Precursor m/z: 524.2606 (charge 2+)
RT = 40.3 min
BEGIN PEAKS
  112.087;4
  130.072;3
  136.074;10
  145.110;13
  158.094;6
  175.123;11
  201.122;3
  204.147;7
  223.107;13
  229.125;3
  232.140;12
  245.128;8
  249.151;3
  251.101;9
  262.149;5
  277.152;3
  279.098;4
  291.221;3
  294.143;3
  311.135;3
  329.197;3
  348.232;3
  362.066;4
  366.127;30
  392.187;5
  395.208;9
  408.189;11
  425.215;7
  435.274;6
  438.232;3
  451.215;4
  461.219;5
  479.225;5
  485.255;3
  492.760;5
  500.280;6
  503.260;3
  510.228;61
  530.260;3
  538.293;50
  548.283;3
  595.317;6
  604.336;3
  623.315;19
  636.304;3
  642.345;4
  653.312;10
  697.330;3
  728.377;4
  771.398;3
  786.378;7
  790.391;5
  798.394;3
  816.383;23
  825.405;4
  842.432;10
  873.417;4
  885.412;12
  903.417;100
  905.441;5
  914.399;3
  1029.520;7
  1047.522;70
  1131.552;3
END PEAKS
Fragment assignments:
262.149: y2
425.215: y3
538.293: y4
653.312: y5
816.383: y6
232.140: b1
395.208: b2
510.228: b3
623.315: b4
786.378: b5
873.417: b6
158.094: y1-NH3
245.128: y2-NH3
408.189: y3-NH3
636.304: y5-NH3
204.147: a1
595.317: a4
1047.522: parent
112.087: imm(R-NH3)
136.074: imm(Y)
Peptide: (itraq4)-SYDIYSR (confidence 0.99)
Modifications: an iTRAQ 4-plex tag on the N-terminus
Precursor error: -8.4 ppm
Backbone bonds with an ion: 6 of 6
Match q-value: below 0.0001
Taxon: Acidithiobacillus ferrooxidans
Stretches of unproven order: none

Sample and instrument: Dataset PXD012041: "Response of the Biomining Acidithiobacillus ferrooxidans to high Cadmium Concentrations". Taxonomy: Acidithiobacillus ferrooxidans ATCC 53993. The sample: strain: ATCC 53993; material: cells; itraq mix: control (114), adapted to 100 mM CdSO4 (115), 60 min shock in 75 mM CdSO4 (116). Protein digestion was performed with trypsin. Run on TripleTOF 5600.